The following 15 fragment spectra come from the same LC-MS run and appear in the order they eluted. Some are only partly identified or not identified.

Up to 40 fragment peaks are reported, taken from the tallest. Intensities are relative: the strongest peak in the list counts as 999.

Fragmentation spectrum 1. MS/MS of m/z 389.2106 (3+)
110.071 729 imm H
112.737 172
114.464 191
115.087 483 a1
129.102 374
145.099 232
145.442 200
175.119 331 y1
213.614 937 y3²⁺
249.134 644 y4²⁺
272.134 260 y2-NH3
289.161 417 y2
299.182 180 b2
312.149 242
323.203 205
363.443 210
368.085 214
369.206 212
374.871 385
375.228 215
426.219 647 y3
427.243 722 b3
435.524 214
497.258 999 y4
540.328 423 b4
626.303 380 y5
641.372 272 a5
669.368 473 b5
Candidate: (carb)-VRQLEAHNR
Reliability: 0.90

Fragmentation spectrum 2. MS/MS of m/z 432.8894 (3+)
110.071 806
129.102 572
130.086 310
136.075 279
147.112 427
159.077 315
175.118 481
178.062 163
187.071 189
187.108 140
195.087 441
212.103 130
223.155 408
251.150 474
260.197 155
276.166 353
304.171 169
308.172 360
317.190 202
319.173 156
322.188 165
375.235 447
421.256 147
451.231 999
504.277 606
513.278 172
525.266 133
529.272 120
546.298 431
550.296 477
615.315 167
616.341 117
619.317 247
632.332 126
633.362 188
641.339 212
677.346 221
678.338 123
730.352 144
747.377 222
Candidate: not identified

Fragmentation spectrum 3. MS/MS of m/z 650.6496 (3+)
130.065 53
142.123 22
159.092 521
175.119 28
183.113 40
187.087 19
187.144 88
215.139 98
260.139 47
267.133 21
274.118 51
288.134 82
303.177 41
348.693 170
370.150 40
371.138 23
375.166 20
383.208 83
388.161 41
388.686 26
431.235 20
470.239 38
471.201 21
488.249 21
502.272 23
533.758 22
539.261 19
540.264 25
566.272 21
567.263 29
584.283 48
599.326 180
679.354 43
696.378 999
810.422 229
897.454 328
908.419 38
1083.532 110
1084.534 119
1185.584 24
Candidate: none found

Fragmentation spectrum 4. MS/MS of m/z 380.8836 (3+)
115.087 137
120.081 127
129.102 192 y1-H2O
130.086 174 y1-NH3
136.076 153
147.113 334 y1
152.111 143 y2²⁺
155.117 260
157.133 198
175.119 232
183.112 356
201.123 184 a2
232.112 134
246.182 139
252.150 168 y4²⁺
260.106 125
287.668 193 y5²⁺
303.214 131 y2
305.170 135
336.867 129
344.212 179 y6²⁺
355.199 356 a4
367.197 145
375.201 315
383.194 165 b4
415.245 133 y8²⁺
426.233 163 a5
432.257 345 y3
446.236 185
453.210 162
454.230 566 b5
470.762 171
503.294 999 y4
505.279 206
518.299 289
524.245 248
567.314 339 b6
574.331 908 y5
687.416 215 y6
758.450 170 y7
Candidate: DIT(-h2o)AALAAERK
Reliability: 0.65
Alternative assignments: D(-h2o)ITAALAAERK (0.25)

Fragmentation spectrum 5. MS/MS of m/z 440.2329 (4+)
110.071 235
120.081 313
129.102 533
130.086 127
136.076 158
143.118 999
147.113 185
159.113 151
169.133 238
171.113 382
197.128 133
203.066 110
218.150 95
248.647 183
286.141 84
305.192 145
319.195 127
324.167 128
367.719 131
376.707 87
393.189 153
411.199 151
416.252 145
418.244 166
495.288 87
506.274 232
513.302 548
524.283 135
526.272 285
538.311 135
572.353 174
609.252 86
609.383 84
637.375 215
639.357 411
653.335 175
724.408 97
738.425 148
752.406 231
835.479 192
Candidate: unidentified

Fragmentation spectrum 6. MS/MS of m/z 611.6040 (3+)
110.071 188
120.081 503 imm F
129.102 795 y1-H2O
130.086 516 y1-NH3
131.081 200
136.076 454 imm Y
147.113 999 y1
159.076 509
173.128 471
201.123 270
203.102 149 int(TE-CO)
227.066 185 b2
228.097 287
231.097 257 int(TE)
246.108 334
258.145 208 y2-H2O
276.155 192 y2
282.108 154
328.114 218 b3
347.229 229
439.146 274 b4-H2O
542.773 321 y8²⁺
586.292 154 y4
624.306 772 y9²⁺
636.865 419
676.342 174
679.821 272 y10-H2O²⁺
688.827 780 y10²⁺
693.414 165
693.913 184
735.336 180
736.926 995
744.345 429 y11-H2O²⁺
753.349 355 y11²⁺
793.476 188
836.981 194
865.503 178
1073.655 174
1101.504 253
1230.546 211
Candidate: (pyro)-EDTEEYNLRDYFEK
Reliability: 0.70
Alternative assignments: none of these (0.30)

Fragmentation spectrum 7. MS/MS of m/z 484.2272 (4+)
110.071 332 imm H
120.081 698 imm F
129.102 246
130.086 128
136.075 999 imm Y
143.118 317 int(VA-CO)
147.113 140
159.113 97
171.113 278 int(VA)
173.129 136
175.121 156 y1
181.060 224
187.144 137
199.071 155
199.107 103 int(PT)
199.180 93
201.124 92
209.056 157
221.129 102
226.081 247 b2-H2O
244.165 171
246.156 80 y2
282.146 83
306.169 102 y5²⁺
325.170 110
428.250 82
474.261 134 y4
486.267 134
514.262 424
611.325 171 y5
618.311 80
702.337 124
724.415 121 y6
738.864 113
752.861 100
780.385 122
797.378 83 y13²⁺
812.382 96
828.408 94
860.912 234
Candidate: ENPTTFM(diox)GHYLHEVAR
Reliability: 0.35
Alternative assignments: none of these (0.65)

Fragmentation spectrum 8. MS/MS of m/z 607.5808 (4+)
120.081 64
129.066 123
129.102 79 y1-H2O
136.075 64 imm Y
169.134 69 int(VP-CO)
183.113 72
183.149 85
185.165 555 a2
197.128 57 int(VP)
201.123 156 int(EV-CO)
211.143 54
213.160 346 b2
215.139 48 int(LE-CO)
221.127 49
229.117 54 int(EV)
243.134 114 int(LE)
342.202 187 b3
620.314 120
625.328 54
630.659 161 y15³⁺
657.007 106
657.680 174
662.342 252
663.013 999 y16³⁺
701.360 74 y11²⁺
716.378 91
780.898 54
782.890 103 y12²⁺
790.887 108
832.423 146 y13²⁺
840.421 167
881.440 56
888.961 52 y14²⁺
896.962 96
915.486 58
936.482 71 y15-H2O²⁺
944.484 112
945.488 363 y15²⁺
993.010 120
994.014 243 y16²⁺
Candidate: VLEVPP(ox)IVYLRQEQEEEGRK
Reliability: 0.35
Alternative assignments: none of these (0.65)

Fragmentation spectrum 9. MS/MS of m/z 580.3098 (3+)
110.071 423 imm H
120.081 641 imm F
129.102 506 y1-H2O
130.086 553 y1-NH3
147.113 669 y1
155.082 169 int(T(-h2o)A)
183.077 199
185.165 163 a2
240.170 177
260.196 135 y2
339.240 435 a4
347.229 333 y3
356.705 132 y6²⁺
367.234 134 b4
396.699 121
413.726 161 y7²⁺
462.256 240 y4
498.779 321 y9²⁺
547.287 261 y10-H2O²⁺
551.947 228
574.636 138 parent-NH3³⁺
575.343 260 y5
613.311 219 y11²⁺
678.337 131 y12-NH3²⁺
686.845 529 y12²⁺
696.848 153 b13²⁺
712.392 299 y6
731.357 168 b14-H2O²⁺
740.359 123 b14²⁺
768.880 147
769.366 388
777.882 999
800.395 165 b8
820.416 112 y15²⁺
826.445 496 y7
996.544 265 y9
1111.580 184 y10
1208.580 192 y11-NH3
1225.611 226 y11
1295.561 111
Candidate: VIT(-h2o)AFNDGLNHLDSLK
Reliability: 0.85
Alternative assignments: none of these (0.15)

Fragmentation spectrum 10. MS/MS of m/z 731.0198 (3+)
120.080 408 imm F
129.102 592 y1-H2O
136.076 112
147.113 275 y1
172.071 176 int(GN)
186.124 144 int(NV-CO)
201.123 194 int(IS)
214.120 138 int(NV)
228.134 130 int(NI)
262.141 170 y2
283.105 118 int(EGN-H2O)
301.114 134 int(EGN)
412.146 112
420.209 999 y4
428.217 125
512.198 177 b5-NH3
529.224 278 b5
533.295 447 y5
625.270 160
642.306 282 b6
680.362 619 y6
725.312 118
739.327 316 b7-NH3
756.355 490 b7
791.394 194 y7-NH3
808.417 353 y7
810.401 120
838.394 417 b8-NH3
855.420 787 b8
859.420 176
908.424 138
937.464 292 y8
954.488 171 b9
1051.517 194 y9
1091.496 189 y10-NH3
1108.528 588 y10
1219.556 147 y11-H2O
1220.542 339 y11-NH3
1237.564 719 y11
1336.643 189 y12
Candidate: LGEDNINVVEGNEQFISAS(fo)K
Reliability: 0.85
Alternative assignments: none of these (0.15)

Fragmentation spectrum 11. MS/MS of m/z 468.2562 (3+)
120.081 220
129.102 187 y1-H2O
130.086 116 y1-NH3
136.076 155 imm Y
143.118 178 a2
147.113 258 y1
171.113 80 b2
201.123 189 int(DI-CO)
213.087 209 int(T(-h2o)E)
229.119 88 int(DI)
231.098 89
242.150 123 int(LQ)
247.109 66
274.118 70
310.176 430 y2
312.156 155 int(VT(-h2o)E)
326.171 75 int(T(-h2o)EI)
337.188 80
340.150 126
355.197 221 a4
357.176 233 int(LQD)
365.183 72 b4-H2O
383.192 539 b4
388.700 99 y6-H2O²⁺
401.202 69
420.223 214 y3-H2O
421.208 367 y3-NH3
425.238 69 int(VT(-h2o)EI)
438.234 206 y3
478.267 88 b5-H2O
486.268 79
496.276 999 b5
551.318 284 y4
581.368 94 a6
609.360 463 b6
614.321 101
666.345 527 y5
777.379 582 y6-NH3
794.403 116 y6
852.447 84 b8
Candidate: AVT(-h2o)EILQDIQYK
Reliability: 0.65
Alternative assignments: AVTE(-h2o)ILQDIQYK (0.25)

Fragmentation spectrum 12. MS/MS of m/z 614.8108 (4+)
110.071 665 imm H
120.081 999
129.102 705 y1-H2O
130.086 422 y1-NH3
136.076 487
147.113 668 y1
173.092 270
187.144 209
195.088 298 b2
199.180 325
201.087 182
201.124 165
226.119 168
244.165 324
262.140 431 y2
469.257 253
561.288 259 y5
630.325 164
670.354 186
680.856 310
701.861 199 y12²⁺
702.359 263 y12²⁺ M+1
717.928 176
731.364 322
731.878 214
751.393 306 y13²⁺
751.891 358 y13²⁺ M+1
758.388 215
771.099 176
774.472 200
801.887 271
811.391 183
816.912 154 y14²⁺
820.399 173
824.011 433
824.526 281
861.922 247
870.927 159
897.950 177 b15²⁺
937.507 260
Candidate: GHQKLEEMVTRLDQEVAEVDK picked at isotope +2
Reliability: 0.80
Alternative assignments: GHQ(deam)KLEEMVTRLDQEVAEVDK picked at isotope +1 (0.05)

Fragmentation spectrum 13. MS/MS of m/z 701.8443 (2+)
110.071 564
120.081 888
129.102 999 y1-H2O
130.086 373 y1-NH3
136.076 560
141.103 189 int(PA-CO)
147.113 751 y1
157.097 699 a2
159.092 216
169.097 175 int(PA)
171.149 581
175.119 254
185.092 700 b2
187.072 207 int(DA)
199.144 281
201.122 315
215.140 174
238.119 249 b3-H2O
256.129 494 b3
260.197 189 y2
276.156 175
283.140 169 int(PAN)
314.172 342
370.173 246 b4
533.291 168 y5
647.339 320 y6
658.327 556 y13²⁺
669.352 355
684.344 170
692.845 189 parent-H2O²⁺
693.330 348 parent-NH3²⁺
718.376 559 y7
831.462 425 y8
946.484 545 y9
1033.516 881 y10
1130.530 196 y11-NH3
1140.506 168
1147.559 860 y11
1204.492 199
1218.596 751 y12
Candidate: SPANSDLANSDALK
Reliability: 0.99

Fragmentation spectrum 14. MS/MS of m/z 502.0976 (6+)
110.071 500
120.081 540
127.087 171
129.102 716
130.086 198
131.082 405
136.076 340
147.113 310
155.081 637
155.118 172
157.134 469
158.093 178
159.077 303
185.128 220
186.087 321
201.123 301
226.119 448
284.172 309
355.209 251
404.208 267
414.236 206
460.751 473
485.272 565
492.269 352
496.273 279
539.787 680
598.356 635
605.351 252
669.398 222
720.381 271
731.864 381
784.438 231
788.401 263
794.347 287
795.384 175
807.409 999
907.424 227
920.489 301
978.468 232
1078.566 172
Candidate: unknown

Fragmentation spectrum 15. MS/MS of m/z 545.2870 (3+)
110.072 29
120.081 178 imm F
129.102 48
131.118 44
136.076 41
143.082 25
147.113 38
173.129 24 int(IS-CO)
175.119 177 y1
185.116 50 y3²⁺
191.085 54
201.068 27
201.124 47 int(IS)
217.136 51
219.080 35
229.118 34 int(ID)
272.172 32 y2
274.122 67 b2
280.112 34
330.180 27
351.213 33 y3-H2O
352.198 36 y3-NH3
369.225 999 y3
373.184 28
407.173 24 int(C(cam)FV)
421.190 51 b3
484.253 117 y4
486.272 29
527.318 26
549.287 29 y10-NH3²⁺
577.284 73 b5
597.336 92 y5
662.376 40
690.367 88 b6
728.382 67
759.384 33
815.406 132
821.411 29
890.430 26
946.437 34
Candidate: LC(cam)FVGLISM(ox)IDPPR
Reliability: 0.50
Alternative assignments: LC(cam)FVGLLSM(ox)IDPPR (0.50)

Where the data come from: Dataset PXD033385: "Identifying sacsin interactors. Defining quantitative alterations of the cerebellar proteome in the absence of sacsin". Species listed for the study: Homo sapiens and Mus musculus. enzyme=trypsin. Fragmented by HCD.